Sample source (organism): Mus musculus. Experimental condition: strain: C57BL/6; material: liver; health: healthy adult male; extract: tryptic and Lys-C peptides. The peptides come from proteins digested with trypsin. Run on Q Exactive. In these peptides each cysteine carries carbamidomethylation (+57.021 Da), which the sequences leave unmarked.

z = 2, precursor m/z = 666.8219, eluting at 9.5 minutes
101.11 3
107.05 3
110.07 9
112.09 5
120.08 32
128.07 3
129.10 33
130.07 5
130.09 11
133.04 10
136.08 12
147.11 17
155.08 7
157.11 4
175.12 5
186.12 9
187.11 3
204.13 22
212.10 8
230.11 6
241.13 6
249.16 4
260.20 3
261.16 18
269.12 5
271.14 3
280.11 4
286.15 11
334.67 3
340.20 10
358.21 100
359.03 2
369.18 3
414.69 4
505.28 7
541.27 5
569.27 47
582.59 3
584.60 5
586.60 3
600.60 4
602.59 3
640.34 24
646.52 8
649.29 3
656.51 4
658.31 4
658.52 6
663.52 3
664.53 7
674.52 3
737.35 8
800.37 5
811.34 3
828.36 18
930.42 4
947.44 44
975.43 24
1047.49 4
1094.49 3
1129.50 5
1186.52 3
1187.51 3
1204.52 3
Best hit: REPGEVCFPGGK - 0.99
Formula: C57H89N17O18S
Theoretical neutral mass: 1331.6292 Da
Precursor error: +0.0 ppm
Share of listed intensity explained: 74%
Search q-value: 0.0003
Protein's organism: Mus musculus
Residues whose order the peaks leave open: R1-E2, P3-E5
Ions assigned:
- 101.11: imm K
- 112.09: imm R-NH3
- 120.08: imm F
- 129.10: y1-H2O
- 130.09: y1-NH3
- 133.04: imm C(cam)
- 147.11: y1
- 155.08: PG internal
- 186.12: y2-H2O
- 187.11: y2-NH3
- 204.13: y2
- 212.10: PGG internal
- 261.16: y3
- 269.12: b2-NH3
- 286.15: b2
- 334.67: b6²⁺
- 340.20: y4-H2O
- 358.21: y4
- 414.69: b7²⁺
- 505.28: y5
- 541.27: a5
- 569.27: b5
- 658.31: prec-NH3²⁺
- 800.37: a7
- 811.34: b7-NH3
- 828.36: b7
- 947.44: a8
- 975.43: b8
- 1047.49: y10
- 1129.50: b10
- 1186.52: b11